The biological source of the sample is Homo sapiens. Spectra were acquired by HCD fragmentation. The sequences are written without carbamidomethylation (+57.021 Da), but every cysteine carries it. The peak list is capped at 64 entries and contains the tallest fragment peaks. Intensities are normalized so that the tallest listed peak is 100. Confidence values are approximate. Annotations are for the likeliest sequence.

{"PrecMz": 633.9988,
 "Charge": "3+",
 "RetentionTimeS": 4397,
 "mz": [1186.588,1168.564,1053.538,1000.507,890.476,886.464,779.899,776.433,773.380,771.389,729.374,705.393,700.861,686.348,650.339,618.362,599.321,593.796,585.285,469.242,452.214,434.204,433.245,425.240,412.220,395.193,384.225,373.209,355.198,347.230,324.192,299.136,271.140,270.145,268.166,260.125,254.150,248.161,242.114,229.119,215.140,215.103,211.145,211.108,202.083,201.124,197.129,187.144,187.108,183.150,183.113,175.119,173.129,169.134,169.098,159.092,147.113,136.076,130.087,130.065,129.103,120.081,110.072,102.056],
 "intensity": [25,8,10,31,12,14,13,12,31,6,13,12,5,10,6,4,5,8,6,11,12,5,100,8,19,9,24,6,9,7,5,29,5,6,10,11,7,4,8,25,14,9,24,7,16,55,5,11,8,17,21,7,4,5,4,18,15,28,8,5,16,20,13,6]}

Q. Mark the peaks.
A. 147.113 is y1, 347.230 is y3, 599.321 is y5, 686.348 is y6, 773.380 is y7, 886.464 is y8, 1000.507 is y9, 1186.588 is y10, 593.796 is y10++, 650.339 is y11++, 700.861 is y12++, 729.374 is y13++, 779.899 is y14++, 229.119 is b2, 129.103 is y1-H2O, 130.087 is y1-NH3, 585.285 is y10-NH3++, 771.389 is y14-NH3++, 211.108 is b2-H2O, 324.192 is b3-H2O, 425.240 is b4-H2O, 102.056 is a1, 201.124 is a2, 242.114 is internal-TGT-H2O, 260.125 is internal-TGT, 373.209 is internal-ITGT, 110.072 is imm(H), 159.092 is imm(W)

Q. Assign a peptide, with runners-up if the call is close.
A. EVITGTLWNLSSHDSIK
Estimated probability: 99%

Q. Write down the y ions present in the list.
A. y1, y3, y5, y6, y7, y8, y9, y10, y11, y12, y13 and y14.

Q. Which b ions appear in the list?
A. b2.

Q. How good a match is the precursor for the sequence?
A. By calculation the m/z is 633.9985, which means an error of +0.4 ppm.

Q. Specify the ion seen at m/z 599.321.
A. The ion observed at m/z 599.321 is y5. It represents the last 5 residues (HDSIK), charge 1+.